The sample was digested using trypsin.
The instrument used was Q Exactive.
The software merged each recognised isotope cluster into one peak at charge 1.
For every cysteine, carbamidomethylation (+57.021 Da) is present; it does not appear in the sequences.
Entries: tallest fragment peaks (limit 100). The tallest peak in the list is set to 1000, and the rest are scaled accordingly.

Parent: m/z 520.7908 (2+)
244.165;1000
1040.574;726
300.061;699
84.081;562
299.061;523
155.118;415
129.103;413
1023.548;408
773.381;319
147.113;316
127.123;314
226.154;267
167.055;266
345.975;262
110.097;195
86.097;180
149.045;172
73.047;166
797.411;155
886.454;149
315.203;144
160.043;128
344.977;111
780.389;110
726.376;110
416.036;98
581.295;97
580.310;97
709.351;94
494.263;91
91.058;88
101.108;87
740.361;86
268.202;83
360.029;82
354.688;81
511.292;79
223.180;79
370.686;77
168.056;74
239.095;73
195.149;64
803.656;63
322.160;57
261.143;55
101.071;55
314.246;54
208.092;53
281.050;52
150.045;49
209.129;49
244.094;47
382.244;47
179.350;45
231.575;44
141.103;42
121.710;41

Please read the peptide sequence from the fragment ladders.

The precursor ion (m/z 520.7908, charge 2+) has a neutral mass of 1039.567 Da.

y series, reading in from the C-terminus, initial value water plus a proton (19.018):
y1 147.113: +128.095 = K
y2 244.165: +97.052 = P
y3 315.203: +71.038 = A
y ion 773.381: +458.178 = an open gap
y ion 886.454: +113.073 = L/I
Whole peptide (MH+) minus the last y ion: 154.12 = K with the terminal +26.02

Reading from the N-terminal end, the b series starts at a proton (1.007):
b1 155.118: +154.111 = K with the terminal +26.02
b2 268.202: +113.084 = L/I
b3 382.244: +114.042 = N
b4 511.292: +129.048 = E
b6 726.376: +215.084 = possibly N + T, or Q + S (order not shown)
b7 797.411: +71.035 = A
Step from the last b ion to MH+ less water: 225.15 = possibly K + P (order not shown)

What the steps support is [Delta:H(2)C(2)]-KLNE[215.084]APK; they leave the rest open. L stands for leucine or isoleucine, which have the same mass.

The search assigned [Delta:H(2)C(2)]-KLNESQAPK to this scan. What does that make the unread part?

SQ weighs 215.091, for the gap of 215.084.
The peptide's calculated mass is 1039.566 Da.

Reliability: strong, 90%
Annotated peaks:
244.17: y2
1040.57: prec
84.08: imm. K-NH3
155.12: b1
129.10: y1-H2O
773.38: y7
147.11: y1
127.12: a1
226.15: y2-H2O
86.10: imm. L/I
797.41: b7
886.45: y8
315.20: y3
780.39: b7-NH3
726.38: b6
581.30: b5-NH3
580.31: b5-H2O
709.35: b6-NH3
494.26: b4-NH3
101.11: imm. K
268.20: b2
354.69: b6-H2O^2
511.29: b4
101.07: imm. Q
382.24: b3